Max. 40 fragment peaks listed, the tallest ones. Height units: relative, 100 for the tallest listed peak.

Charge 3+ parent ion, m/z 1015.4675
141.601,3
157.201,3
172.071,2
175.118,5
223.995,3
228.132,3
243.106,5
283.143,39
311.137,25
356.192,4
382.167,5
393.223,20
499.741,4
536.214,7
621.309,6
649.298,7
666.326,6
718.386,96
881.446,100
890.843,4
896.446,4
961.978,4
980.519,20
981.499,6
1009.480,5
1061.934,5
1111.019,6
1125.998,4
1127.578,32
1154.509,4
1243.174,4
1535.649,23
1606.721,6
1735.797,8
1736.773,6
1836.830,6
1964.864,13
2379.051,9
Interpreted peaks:
* 175.12 = y1+
* 393.22 = y3+
* 718.39 = y6+
* 881.45 = y7+
* 980.52 = y8+
* 1127.58 = y9+
* 1535.65 = y10+
* 1735.80 = y12+
* 1836.83 = y13+
* 1964.86 = y15+
* 1111.02 = y19++
* 1154.51 = y20++
* 2379.05 = y21+
* 311.14 = b2+
* 666.33 = b6+
* 1009.48 = b11+
* 536.21 = b5-NH3+
* 649.30 = b6-NH3+
* 283.14 = a2+
* 172.07 = int GN
* 228.13 = int NL
* 243.11 = int AGN
* 356.19 = int AGNL
Top candidate: YFAGNLASGGAAGATSLC[Glutathione]FVYPLDFAR [0.90]
PTMs: glutathionylation on C18 | Molecular formula: C136H198N34O42S2 | Bonds covered: 15 of 26 | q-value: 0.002 | Measured neutral mass: 3043.381 Da

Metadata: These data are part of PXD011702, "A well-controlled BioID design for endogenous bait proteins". Taxon: Homo sapiens. Sample conditions: strain: HCT116; material: cells; treatment: doxorubicin and biotin; dose: doxorubicin 1 µM; biotin 50 µM; time: 24 h; medium: McCoy's 5A with dialyzed FBS; extract: streptavidin enrichment of biotinylated proteins. Peptides were produced with trypsin as the protease. The instrument used was Q Exactive. Fragments with a clear isotope pattern were recalculated as singly charged ions.